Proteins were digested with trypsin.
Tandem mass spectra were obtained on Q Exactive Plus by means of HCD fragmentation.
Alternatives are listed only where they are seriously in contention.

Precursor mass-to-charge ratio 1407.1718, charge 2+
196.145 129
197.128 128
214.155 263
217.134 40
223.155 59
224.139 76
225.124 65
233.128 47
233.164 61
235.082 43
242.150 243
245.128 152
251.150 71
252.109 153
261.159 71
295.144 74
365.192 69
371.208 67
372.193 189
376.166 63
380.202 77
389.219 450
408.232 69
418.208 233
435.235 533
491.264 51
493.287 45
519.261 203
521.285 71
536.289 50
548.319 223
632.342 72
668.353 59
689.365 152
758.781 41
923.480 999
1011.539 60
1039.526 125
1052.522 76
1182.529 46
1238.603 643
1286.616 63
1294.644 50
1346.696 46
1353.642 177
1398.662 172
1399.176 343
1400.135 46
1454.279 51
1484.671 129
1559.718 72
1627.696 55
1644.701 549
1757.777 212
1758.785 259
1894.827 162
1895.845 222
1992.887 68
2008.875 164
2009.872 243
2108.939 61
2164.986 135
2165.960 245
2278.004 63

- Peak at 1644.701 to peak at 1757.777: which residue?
  The interval measures 113.076 and matches leucine or isoleucine (L/I), residue mass 113.084.

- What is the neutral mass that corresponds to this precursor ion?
  Subtract 1.00728 from the m/z and multiply the result by 2: 2812.329 Da.

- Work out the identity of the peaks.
  y3 (435.24), y4 (548.32), y7 (923.48), y8 (1052.52), y9 (1238.60), y10 (1353.64), y11 (1484.67), y12 (1644.70), y13 (1757.78), y14 (1894.83), y15 (2008.88), y17 (2164.99), y20^2 (1286.62), b2 (242.15), b3 (389.22), b4 (536.29), y3-17 (418.21), b2-18 (224.14), b2-17 (225.12), b3-18 (371.21), b3-17 (372.19), b4-17 (519.26), b5-17 (632.34), b6-17 (689.37), b9-17 (1039.53), a2 (214.16), p-17^2 (1398.66), internal PF-28 (217.13), internal HI-28 (223.16), internal LF-28 (233.16), internal PF (245.13), internal HI (251.15), internal NH (252.11), internal LF (261.16), internal FF (295.14), internal NHI (365.19), internal LFF (408.23), y13 13C (1758.79), y14 13C (1895.85), y15 13C (2009.87)

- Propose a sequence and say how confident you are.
  QLFFLGVNHIC[Carbamidomethyl]MDWEPFMLPYR
Assignment confidence: very high

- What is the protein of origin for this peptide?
  Methanol dehydrogenase (LMG27198_46080, A0A9W6LUK1, Methylocystis echinoides), residues 432 to 453.

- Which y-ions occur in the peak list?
  y3, y4, y7, y8, y9, y10, y11, y12, y13, y14, y15, y17 and y20.